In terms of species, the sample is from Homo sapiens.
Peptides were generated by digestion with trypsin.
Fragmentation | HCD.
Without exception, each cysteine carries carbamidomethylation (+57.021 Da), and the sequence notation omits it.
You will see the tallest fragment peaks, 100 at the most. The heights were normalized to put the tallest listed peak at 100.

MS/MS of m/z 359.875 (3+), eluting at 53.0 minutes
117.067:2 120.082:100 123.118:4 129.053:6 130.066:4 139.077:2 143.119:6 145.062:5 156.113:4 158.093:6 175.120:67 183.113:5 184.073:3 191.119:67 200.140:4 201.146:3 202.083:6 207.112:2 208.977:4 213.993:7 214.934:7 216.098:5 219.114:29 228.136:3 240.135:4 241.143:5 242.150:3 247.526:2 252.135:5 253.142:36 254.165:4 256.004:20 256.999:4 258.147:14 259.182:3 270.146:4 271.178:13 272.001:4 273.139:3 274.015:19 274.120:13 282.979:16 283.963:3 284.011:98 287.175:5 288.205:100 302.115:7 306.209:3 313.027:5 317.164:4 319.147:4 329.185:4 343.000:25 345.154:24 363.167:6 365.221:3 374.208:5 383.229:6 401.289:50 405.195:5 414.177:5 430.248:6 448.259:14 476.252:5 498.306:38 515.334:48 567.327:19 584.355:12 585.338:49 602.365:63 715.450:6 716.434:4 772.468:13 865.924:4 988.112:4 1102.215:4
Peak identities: y1 (175.120) | y2 (288.205) | y3 (401.289) | y3++ (201.146) | y4 (515.334) | y5 (602.365) | y6 (715.450) | y7 (772.468) | y8+++ (287.175) | b2 (219.114) | b4 (363.167) | b5 (476.252) | y1-NH3 (158.093) | y2-NH3 (271.178) | y4-NH3 (498.306) | y5-H2O (584.355) | y5-NH3 (585.338) | b4-H2O (345.154) | a2 (191.119) | a5 (448.259) | int. SG-CO (117.067) | int. SG (145.062) | int. SN-H2O (184.073) | int. NL-CO (200.140) | int. SN (202.083) | int. NL (228.136) | int. SGL-H2O (240.135) | int. SGL (258.147) | imm. F (120.082)
Shortlist:
1. AFSGLSNLLR | near certain, 99%
Modified residues: none | Molecular formula: C48H80N14O14 | Calculated mass: 1076.5978 Da | Matched intensity: 65% | Source protein: Leucine-rich repeat neuronal protein 2 (LRRN2, O75325) | Protein's organism: Homo sapiens | Neutral mass: 1076.603 Da | Stretches of unproven order: A1-F2